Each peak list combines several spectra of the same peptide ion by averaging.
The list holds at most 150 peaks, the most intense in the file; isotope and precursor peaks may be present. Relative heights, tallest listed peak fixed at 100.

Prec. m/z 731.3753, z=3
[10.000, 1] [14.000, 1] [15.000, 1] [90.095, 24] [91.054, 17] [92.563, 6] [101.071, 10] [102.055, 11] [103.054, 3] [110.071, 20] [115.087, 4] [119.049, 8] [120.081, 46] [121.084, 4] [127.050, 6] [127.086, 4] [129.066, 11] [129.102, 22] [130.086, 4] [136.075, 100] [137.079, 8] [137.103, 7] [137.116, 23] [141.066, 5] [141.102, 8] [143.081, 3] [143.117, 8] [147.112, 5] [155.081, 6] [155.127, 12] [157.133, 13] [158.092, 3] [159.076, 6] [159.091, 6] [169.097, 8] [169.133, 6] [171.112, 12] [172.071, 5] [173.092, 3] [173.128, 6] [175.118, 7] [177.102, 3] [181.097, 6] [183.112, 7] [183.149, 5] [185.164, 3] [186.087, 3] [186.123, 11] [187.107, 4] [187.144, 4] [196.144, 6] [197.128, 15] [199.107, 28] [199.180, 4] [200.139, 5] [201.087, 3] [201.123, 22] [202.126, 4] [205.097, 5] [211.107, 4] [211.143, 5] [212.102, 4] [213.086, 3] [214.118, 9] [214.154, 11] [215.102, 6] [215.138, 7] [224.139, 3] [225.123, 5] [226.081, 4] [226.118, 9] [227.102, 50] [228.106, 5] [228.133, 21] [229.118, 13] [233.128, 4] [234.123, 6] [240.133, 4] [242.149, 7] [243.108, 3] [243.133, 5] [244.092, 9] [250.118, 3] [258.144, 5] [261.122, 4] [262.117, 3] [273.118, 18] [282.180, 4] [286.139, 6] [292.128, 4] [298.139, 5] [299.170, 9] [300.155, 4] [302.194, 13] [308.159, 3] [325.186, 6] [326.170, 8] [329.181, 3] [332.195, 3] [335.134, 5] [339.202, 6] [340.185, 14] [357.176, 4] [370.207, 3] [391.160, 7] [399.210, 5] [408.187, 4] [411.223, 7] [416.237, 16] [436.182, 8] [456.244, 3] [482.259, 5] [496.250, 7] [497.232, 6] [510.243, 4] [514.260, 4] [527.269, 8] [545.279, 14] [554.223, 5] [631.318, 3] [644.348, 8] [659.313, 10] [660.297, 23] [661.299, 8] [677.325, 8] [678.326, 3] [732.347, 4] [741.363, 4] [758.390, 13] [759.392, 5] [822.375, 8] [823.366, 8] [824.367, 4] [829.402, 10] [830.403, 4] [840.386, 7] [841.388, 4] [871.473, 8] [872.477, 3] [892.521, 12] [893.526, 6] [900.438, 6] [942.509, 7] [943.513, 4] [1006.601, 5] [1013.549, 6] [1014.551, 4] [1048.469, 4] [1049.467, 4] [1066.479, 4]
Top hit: QITGNYYPELAALNVENFK(+8.01)
Confidence: 99%
Mods: a heavy SILAC label on K19
Intensity explained: 45%
Cleavages seen: 14 of 18
Source protein: Outer membrane protein TolC (tolC, P02930)
Position in protein: 206-224
Species: Escherichia coli
Marked peaks:
* 136.075 = immonium Y
* 120.081 = immonium F
* 137.116 = y1-H2O
* 660.297 = b6-NH3
* 273.118 = int TGN
* 416.237 = y3
* 545.279 = y4
* 340.185 = int PEL
* 758.390 = y6
* 302.194 = y2
* 155.127 = y1
* 102.055 = immonium E
* 214.154 = a2
* 101.071 = a1
* 659.313 = b6-H2O
* 299.170 = int ALN
* 871.473 = y7
* 644.348 = y5
* 527.269 = y4-H2O
* 661.299 = b6-NH3 M+1
* 436.182 = int TGNY
* 823.366 = b7-NH3
* 677.325 = b6
* 822.375 = b7-H2O
* 326.170 = b3-NH3
* 137.079 = immonium Y M+1
* 391.160 = int ENF
* 496.250 = b5-H2O
* 840.386 = b7
* 242.149 = b2
* 942.509 = y8
* 411.223 = int PELA
* 1013.549 = y9
* 325.186 = b3-H2O
* 497.232 = b5-NH3
* 335.134 = int GNY
* 399.210 = y3-NH3
* 759.392 = y6 M+1
* 482.259 = int PELAA
* 225.123 = b2-NH3
* 1048.469 = b9-H2O
* 514.260 = b5
* 943.513 = y8 M+1
* 1049.467 = b9-H2O M+1
* 741.363 = y6-NH3
* 1066.479 = b9
* 1014.551 = y9 M+1
* 121.084 = immonium F M+1
* 824.367 = b7-NH3 M+1
* 841.388 = b7 M+1
* 370.207 = int AALN
* 678.326 = b6 M+1
* 872.477 = y7 M+1
* 456.244 = int LNVE
* 224.139 = b2-H2O

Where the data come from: The sample under study is from Escherichia coli. Fragmentation mode: HCD.